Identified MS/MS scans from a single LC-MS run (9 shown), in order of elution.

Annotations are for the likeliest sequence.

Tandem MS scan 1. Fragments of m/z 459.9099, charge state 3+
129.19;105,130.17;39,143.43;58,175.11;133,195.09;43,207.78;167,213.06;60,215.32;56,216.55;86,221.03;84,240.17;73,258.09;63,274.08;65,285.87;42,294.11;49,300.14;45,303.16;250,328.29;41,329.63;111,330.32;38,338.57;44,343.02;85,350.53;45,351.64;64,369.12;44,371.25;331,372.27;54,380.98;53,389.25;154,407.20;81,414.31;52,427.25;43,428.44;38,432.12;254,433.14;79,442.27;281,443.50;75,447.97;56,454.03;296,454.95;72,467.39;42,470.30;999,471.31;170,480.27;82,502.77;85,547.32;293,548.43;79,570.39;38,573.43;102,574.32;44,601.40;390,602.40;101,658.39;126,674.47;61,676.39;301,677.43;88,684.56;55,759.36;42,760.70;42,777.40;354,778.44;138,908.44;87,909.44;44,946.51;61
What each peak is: 175.11 = y(1) +R, 303.16 = y(2) +K, 216.55 = y(3)++ +E, 547.32 = y(4) +D, 676.39 = y(5) +E, 777.40 = y(6) +T, 389.25 = y(6)++, 908.44 = y(7) +M, 258.09 = b(2) +RT, 371.25 = b(3) +L, 470.30 = b(4) +V, 601.40 = b(5) +M, 351.64 = b(6)++ +T, 946.51 = b(8) +ED, 414.31 = y(3)-H2O, 329.63 = y(5)-H2O++, 759.36 = y(6)-H2O, 240.17 = b(2)-H2O, 407.20 = b(7)-H2O++, 129.19 = a(1), 454.03 = prec-H2O+++, 372.27 = b(3) iso1, 471.31 = b(4) iso1, 548.43 = y(4) iso1, 677.43 = y(5) iso1, 778.44 = y(6) iso1, 909.44 = y(7) iso1
Peptide call: RTLVMTEDEKR, high, 99%
Modified residues: none; Precursor error: -0.2 ppm

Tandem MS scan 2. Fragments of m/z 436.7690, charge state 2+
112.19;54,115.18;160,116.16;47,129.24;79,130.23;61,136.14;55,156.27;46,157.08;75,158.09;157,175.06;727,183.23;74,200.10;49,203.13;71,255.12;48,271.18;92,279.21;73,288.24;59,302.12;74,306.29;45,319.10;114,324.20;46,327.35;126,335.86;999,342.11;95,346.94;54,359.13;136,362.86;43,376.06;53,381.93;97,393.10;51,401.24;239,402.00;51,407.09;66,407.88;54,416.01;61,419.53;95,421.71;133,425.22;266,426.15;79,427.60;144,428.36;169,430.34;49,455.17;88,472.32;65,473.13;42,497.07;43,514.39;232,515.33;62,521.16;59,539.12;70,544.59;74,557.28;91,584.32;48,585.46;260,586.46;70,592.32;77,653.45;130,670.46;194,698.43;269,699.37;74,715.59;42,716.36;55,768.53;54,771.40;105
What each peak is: 288.24 = y(2) +LR, 401.24 = y(3) +I, 514.39 = y(4) +I, 670.46 = y(5) +R, 335.86 = y(5)++, 203.13 = b(2) +SD, 359.13 = b(3) +R, 472.32 = b(4) +I, 585.46 = b(5) +I, 698.43 = b(6) +L, 157.08 = y(1)-H2O, 158.09 = y(1)-NH3, 271.18 = y(2)-NH3, 653.45 = y(5)-NH3, 768.53 = y(6)-NH3, 342.11 = b(3)-NH3, 455.17 = b(4)-NH3, 175.06 = a(2) or y(1), 427.60 = prec-H2O++, 515.33 = y(4) iso1, 586.46 = b(5) iso1, 699.37 = b(6) iso1
Peptide call: SDRIILR, fairly high, 95%
Modified residues: none; Precursor error: -0.6 ppm

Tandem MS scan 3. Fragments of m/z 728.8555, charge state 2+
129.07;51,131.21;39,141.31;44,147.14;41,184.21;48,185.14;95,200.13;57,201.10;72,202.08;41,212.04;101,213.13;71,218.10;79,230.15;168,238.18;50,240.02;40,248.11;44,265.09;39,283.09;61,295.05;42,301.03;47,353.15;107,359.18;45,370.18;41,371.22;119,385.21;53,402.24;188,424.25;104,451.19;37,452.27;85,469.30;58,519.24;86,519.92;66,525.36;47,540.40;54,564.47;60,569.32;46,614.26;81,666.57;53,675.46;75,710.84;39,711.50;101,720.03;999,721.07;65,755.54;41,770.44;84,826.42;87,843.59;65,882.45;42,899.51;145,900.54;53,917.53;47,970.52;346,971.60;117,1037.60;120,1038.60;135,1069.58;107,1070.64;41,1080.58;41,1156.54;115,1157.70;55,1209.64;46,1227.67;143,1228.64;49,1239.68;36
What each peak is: 218.10 = y(2) +QA, 402.24 = y(4) +PS, 614.26 = y(6) +PD, 770.44 = y(7) +R, 899.51 = y(8) +E, 970.52 = y(9) +A, 1069.58 = y(10) +V, 1156.54 = y(11) +S, 1227.67 = y(12) +A, 230.15 = b(2) +QT, 843.59 = b(8), 1239.68 = b(12), 200.13 = y(2)-H2O, 201.10 = y(2)-NH3, 385.21 = y(4)-NH3, 882.45 = y(8)-NH3, 1209.64 = y(12)-H2O, 212.04 = b(2)-H2O, 283.09 = b(3)-H2O, 370.18 = b(4)-H2O, 371.22 = b(4)-NH3, 469.30 = b(5)-H2O, 540.40 = b(6)-H2O, 826.42 = b(8)-NH3, 1037.60 = b(10)-H2O, 1038.60 = b(10)-NH3, 720.03 = prec-H2O++, 900.54 = y(8) iso1, 971.60 = y(9) iso1, 1070.64 = y(10) iso1, 1157.70 = y(11) iso1, 1228.64 = y(12) iso1
Peptide call: QTASVAERPDPSQA, high, 99%
Modified residues: none; Precursor error: +0.7 ppm

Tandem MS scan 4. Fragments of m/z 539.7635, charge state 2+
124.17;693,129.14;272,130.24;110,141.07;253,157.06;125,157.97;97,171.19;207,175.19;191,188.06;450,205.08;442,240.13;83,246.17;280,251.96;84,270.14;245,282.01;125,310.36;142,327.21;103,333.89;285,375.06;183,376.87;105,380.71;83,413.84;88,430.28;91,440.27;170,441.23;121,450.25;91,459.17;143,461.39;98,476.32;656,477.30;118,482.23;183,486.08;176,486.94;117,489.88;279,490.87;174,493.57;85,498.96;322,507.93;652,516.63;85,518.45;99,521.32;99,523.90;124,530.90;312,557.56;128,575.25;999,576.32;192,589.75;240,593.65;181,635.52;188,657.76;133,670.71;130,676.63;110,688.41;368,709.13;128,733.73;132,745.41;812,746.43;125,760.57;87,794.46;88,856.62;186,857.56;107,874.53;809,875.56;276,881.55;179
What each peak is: 175.19 = y(1) +R, 246.17 = y(2) +A, 375.06 = y(3) +E, 476.32 = y(4) +T, 575.25 = y(5) +V, 688.41 = y(6) +L, 745.41 = y(7) +G, 874.53 = y(8) +E, 205.08 = b(2) +GM[Oxidation], 157.06 = y(1)-H2O, 530.90 = prec-H2O++, 477.30 = y(4) iso1, 576.32 = y(5) iso1, 746.43 = y(7) iso1, 875.56 = y(8) iso1
Peptide call: GM[Oxidation]EGLVTEAR, high, 99%
Modified residues: oxidation on M2; Precursor error: -0.0 ppm

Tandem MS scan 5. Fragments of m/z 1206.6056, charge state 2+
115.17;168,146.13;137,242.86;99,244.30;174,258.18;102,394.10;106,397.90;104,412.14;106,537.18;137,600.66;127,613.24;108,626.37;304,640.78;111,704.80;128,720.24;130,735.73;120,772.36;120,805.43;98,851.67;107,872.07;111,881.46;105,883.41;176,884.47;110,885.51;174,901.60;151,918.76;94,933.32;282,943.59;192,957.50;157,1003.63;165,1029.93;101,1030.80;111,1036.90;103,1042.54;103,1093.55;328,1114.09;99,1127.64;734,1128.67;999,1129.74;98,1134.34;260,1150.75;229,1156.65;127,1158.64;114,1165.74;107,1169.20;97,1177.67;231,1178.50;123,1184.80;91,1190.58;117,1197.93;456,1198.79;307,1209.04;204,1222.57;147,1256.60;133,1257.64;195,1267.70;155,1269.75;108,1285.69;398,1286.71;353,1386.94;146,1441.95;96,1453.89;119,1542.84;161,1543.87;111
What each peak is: 244.30 = y(2) +PK, 1127.64 = y(12), 1256.60 = y(13) +E, 1542.84 = y(16) +TGK, 885.51 = y(18)++ +QV, 1156.65 = b(12), 1285.69 = b(13) +E, 626.37 = b(7)-NH3, 1267.70 = b(13)-H2O, 943.59 = a(10), 1128.67 = a(12), 1197.93 = prec-H2O++, 1286.71 = b(13) iso1, 1543.87 = y(16) iso1
Peptide call: LNSAGAEQVTGKEPPGGVTSSNSPK, fairly high, 90%
Modified residues: none; Precursor error: +1.6 ppm

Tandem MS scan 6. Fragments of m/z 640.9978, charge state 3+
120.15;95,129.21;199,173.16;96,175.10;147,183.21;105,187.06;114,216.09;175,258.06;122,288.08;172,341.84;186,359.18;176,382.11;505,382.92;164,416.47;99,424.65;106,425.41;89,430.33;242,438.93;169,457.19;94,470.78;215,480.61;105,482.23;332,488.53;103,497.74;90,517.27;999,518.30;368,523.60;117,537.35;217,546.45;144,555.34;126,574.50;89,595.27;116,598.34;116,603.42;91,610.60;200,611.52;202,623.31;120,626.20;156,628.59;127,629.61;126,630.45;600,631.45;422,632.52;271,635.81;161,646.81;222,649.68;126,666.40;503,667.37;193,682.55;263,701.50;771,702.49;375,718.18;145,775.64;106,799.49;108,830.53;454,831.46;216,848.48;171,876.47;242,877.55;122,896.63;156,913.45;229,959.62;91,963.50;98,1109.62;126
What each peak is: 175.10 = y(1) +R, 359.18 = y(3) +AI, 430.33 = y(4) +A, 517.27 = y(5) +S, 630.45 = y(6) +L, 701.50 = y(7) +A, 830.53 = y(8) +E, 523.60 = y(10)++ +SQ, 628.59 = y(12)++ +PL, 183.21 = b(3)++ +LNH, 595.27 = b(5) +DD, 666.40 = b(6) +A, 382.11 = b(7)++ +P, 876.47 = b(8) +L, 438.93 = b(8)++, 963.50 = b(9) +S, 482.23 = b(9)++, 546.45 = b(10)++ +Q, 537.35 = b(10)-H2O++, 848.48 = a(8), 518.30 = y(5) iso1, 667.37 = b(6) iso1, 702.49 = y(7) iso1, 831.46 = y(8) iso1, 877.55 = b(8) iso1
Peptide call: LNHDDAPLSQEALSAAIR, high, 99%
Modified residues: none; Precursor error: +0.8 ppm

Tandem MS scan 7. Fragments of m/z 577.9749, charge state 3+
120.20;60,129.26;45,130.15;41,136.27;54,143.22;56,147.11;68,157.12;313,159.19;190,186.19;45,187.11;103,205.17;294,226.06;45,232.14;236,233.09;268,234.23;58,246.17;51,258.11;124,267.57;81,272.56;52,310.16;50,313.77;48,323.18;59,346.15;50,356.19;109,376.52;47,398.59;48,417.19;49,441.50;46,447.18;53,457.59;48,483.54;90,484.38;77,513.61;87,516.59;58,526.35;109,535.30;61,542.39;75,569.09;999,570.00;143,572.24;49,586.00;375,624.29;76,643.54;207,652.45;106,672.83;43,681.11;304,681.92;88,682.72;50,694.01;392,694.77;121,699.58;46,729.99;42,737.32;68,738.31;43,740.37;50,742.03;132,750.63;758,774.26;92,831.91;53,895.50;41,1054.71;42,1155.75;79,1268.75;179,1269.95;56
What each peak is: 232.14 = y(2) +GR, 699.58 = y(6), 513.61 = y(9)++ +LTI, 542.39 = y(10)++ +G, 586.00 = y(11)++ +S, 643.54 = y(12)++ +D, 694.01 = y(13)++ +T, 750.63 = y(14)++ +L, 233.09 = b(2) +TM, 346.15 = b(3) +L, 447.18 = b(4) +T, 157.12 = y(1)-H2O, 895.50 = y(8)-H2O, 1268.75 = y(12)-NH3, 205.17 = a(2)
Peptide call: TMLTDSGLTIPVRDGR, high, 99%
Modified residues: none; Precursor error: +2.5 ppm

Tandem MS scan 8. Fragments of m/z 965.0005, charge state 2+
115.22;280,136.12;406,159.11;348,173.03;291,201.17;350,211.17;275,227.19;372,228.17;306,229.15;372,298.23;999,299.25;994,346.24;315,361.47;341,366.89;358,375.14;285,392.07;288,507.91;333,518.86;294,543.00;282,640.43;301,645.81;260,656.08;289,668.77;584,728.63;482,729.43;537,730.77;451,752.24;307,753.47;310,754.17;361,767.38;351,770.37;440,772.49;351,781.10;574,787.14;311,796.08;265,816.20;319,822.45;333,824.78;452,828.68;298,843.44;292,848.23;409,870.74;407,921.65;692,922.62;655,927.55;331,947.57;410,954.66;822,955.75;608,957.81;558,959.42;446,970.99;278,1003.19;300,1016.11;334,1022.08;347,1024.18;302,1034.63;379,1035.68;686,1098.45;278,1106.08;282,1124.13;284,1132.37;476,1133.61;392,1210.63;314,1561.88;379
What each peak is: 375.14 = y(3) +AER, 921.65 = y(7), 1034.63 = y(8) +L, 1133.61 = y(9) +V, 781.10 = y(14)++, 227.19 = b(2) +LL, 298.23 = b(3) +A, 159.11 = imm(W)
Peptide call: LLAAPSATAVLEAWC[Carbamidomethyl]AER, fairly high, 90%
Modified residues: carbamidomethylation on C15; Precursor error: +2.0 ppm

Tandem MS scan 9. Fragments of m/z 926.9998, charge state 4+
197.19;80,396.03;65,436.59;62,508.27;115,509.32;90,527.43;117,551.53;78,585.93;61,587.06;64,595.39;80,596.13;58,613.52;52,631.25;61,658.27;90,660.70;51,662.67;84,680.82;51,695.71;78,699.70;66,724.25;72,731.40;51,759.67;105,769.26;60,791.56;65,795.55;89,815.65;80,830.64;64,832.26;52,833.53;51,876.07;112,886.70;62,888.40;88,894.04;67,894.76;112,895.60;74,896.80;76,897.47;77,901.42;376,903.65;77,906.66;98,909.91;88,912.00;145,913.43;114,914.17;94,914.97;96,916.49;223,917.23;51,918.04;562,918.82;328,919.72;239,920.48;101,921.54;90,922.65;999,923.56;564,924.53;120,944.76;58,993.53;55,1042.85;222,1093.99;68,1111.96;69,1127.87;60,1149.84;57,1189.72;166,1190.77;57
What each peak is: 508.27 = y(4), 993.53 = y(9), 1189.72 = y(11) +PV, 595.39 = y(11)++, 759.67 = y(15)++, 830.64 = y(17)++ +AA, 944.76 = y(19)++ +VE, 1042.85 = y(21)++ +PV, 1127.87 = y(23)++ +GL, 527.43 = b(6), 658.27 = b(7) +M, 909.91 = b(18)++, 894.76 = y(8) or y(18)++, 922.65 = prec-H2O++++, 1190.77 = y(11) iso1
Peptide call: GATALLMPSFIEGYGLPVVEAAASGLPVVASDIPVHR, fairly high, 90%
Modified residues: none; Precursor error: +1.4 ppm

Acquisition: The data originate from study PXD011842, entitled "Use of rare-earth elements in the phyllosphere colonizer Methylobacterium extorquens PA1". Sample organism: Methylorubrum extorquens PA1. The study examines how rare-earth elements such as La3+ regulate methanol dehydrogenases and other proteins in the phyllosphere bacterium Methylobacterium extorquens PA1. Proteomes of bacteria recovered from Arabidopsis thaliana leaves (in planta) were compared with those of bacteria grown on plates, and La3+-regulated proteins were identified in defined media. Conditions of this sample: strain: PA1; material: bacterial cells; setting: in planta (Arabidopsis thaliana phyllosphere). Proteins were cut into peptides with trypsin. Acquisition: HCD on Orbitrap Fusion. The fragment scans are low resolution (about ±0.5 m/z).